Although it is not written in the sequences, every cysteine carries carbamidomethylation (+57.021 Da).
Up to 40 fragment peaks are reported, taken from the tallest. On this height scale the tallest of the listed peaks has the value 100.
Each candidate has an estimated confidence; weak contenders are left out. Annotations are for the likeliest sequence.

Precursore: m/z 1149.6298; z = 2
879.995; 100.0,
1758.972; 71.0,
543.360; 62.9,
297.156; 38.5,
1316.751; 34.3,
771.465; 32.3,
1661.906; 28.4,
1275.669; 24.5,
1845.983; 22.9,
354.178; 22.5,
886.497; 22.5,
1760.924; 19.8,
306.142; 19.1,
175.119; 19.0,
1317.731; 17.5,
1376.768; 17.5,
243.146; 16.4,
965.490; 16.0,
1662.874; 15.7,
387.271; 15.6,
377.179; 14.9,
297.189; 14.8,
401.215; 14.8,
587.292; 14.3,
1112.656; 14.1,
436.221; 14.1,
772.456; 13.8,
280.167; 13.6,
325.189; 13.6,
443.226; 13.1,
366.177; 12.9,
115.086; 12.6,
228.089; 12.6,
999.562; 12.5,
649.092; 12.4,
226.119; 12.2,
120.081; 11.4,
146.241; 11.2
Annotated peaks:
m/z 879.995: y16²⁺
m/z 1758.972: y16
m/z 543.360: y5
m/z 297.156: PAQ internal
m/z 1316.751: y12
m/z 771.465: y7
m/z 1661.906: y15
m/z 1845.983: y17
m/z 354.178: GPAQ internal
m/z 886.497: y8
m/z 306.142: TFG internal
m/z 175.119: y1
m/z 965.490: b10-NH3
m/z 387.271: y3
m/z 297.189: a4
m/z 1112.656: y10
m/z 436.221: b5-NH3
m/z 325.189: b4
m/z 443.226: PPTF internal
m/z 226.119: GPA internal
m/z 120.081: Imm-F
Peptide: VGPAQSPPTFGFLLDIDGVLVR (99%)
Formula: C107H168N26O30
Error: +1.3 ppm
Cleavages seen: 11 of 21
Species: Homo sapiens
Cleavage: one end was not made by the enzyme
Residues whose order the peaks leave open: V1-A4, P8-F10, G11-F12, I16-D17, G18-V19, L20-V21

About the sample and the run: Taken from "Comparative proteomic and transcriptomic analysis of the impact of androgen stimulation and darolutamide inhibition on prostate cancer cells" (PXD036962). The material is from Homo sapiens. Sample conditions: strain: VCaP; material: prostate cancer cell line. For digestion, trypsin was used. Recorded with HCD fragmentation (instrument: Q Exactive Plus).